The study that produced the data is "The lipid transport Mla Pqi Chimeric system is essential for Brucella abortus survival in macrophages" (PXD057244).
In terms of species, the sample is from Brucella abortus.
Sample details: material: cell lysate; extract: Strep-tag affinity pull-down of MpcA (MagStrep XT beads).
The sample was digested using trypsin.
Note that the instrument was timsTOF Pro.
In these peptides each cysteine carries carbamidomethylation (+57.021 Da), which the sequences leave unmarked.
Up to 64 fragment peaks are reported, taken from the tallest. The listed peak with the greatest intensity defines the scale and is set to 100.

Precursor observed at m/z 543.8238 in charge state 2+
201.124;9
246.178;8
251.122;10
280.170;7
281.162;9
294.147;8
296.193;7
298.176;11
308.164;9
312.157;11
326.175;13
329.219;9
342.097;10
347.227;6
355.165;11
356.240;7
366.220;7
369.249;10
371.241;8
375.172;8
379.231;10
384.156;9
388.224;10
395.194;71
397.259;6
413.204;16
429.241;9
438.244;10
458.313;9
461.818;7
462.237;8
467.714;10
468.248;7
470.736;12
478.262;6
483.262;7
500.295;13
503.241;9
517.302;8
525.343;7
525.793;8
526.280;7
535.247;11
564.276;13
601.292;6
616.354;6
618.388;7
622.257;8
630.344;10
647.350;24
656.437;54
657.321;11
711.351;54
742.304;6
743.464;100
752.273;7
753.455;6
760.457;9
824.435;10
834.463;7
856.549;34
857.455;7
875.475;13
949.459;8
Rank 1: ETISIPVTVK (99%)
Modifications: none
Calculated monoisotopic mass: 1085.6332 Da
Mass error: -0.2 ppm
Explained intensity: 31%
Protein: tRNA-dihydrouridine(20/20a) synthase (dusA, Q57DP3)
Location: 136-145
Species: Brucella abortus
Measured neutral mass: 1085.633 Da
Stretches of unproven order: E1-T2, I5-V7, V9-K10
Marked peaks: y2 (246.178); internal-SIP (298.176); b3-H2O (326.175); y3-H2O (329.219); y3 (347.227); b4-H2O (413.204); y5-H2O (525.343); b5-H2O (526.280); y6 (656.437); y7 (743.464); y8 (856.549)